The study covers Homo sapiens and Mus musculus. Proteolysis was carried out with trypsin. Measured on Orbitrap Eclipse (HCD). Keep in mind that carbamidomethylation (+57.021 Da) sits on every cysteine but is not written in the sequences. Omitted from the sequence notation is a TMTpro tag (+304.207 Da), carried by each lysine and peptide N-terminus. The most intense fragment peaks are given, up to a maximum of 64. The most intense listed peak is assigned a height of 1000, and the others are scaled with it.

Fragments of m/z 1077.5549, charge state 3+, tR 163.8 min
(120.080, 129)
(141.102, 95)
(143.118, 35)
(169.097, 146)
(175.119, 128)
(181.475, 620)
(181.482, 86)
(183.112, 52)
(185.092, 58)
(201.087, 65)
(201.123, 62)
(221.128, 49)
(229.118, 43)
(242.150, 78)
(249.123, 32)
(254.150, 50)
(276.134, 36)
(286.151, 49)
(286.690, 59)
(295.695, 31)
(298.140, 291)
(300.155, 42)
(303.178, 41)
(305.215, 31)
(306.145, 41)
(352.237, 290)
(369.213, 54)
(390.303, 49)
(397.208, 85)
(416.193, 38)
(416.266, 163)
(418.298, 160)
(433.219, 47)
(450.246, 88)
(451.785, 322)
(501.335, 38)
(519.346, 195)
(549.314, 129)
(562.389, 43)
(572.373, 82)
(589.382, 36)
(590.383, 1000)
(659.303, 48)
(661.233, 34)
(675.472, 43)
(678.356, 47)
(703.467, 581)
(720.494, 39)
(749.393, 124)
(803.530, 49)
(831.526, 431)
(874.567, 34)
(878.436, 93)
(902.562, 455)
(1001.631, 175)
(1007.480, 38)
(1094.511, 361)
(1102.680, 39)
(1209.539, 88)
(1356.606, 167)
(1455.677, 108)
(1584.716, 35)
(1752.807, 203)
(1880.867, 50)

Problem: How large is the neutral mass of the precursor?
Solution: Multiplying (m/z − 1.00728) by 3 gives a neutral mass of 3229.643 Da.

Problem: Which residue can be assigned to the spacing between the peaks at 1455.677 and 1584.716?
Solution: They sit 129.039 apart, and that matches glutamate (E) (residue mass 129.043).

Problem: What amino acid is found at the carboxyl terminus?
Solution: Arginine, written R.

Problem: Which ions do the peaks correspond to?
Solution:
  175.119 y1
  303.178 y2
  450.246 y3
  549.314 y4
  678.356 y5
  749.393 y6
  878.436 y7
  1007.480 y8
  1094.511 y9
  1209.539 y10
  1356.606 y11
  1455.677 y12
  1584.716 y13
  1752.807 y15
  1880.867 y17
  418.298 b1
  519.346 b2
  590.383 b3
  703.467 b4
  831.526 b5
  902.562 b6
  1001.631 b7
  1102.680 b8
  286.151 y2-NH3
  433.219 y3-NH3
  501.335 b2-H2O
  572.373 b3-H2O
  390.303 a1
  562.389 a3
  675.472 a4
  803.530 a5
  874.567 a6
  141.102 int. AP-CO
  169.097 int. AP
  183.112 int. VT-H2O
  201.087 int. AE
  201.123 int. VT
  221.128 int. TF-CO
  229.118 int. EV
  242.150 int. LQ
  249.123 int. TF
  276.134 int. FQ
  298.140 int. PAE
  300.155 int. AEV
  306.145 int. TFG
  397.208 int. PAEV
  659.303 int. PAEVFD
  120.080 imm(F)
  305.215 intact tag

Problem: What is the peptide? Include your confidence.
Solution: LTALQAVTTFGAPAEVFDSEEAEVFQR
Estimated confidence: 0.99

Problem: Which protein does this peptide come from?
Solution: Bromodomain-containing protein 7 (Brd7, O88665, Mus musculus), residues 518 to 544.

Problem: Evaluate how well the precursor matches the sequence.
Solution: The theoretical value, m/z 1077.5562, yields a relative error of -1.2 ppm.